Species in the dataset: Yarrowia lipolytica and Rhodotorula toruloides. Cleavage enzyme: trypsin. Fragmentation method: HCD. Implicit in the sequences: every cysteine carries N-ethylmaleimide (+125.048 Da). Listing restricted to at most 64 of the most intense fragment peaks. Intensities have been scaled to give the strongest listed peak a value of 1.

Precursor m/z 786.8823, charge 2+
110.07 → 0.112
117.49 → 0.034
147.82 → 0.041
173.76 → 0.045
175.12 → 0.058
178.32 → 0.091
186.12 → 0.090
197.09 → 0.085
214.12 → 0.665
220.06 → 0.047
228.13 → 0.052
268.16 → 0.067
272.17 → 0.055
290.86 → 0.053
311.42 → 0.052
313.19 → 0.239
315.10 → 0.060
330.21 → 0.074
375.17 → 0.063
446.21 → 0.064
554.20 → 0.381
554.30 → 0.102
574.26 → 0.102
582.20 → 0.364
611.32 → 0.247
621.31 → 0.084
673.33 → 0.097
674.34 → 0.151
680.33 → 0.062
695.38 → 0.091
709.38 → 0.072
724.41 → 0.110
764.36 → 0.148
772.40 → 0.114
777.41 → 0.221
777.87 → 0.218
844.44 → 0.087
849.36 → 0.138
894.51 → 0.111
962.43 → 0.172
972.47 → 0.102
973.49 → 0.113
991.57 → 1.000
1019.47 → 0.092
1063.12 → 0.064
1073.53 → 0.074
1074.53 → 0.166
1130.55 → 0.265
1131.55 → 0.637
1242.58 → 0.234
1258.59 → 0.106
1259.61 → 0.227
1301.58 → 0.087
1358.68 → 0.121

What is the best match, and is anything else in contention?
CTDHPGLLGPNAPR
Estimated probability: 99%

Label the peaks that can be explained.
[(991.57, "y10"), (554.20, "a4"), (582.20, "b4"), (611.32, "y6"), (777.87, "precursor-H2O 2+"), (962.43, "b8"), (849.36, "b7"), (110.07, "imm. H"), (894.51, "y9"), (724.41, "y7"), (554.30, "y5"), (1019.47, "b9"), (1301.58, "b12"), (268.16, "int PGL"), (175.12, "y1"), (272.17, "y2")]
Probably co-isolated: VNVQGTEAVVQACK, charge 2, m/z 785.90; its peaks: b2 214.12, b3 313.19, y2 375.17, y3 446.21, y4 574.26, y5 673.33, y6 772.40, y9 1073.53, y10 1130.55